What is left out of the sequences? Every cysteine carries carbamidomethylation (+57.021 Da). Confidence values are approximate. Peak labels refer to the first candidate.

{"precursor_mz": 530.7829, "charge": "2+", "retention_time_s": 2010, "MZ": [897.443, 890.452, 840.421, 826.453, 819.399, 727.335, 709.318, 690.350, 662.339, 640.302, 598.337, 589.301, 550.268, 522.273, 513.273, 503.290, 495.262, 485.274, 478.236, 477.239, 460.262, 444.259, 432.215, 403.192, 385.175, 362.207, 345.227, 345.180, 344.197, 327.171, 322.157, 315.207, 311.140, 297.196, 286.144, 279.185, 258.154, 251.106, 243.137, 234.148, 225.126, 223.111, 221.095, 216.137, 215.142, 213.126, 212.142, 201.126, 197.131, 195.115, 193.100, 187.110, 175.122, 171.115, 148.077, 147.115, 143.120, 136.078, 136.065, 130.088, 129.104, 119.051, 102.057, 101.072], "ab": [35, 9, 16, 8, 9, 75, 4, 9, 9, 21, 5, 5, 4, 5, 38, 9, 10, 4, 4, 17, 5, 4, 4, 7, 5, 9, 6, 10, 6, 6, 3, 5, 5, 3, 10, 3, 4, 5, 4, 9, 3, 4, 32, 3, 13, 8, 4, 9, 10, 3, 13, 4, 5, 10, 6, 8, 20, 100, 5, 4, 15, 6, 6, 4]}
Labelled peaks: 175.12 -> y1 | 444.26 -> y4 | 662.34 -> y6 | 890.45 -> y8 | 495.26 -> y9++ | 171.12 -> b2 | 286.14 -> b3 | 598.34 -> y6-CH4SO | 826.45 -> y8-CH4SO | 143.12 -> a2 | 522.27 -> prec-NH3++
ID: AVDIAM[Oxidation]TAPR
Assignment confidence: fairly confident
Modified residues: oxidation on M6
Elemental formula: C44H77N13O15S
Theoretical neutral mass: 1059.5383 Da
Precursor mass error: +12.2 ppm
Explained intensity: 14%
Bond coverage: 6 of 9
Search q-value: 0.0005
Residues the ladder does not order: A5-M6, T7-P9
Another precursor seems to contribute: YGISYDQSK (2+), giving 147.12 -> y1 | 221.10 -> b2 | 234.15 -> y2 | 362.21 -> y3 | 477.24 -> y4 | 640.30 -> y5 | 727.34 -> y6 | 840.42 -> y7 | 897.44 -> y8

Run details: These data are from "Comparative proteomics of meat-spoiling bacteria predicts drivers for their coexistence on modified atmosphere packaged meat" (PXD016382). Recorded for this sample: material: bacterial cells; medium: meat simulation medium; time: exponential growth phase. The protease used was trypsin. Instrument used: Q Exactive HF-X. Fragmentation used: HCD.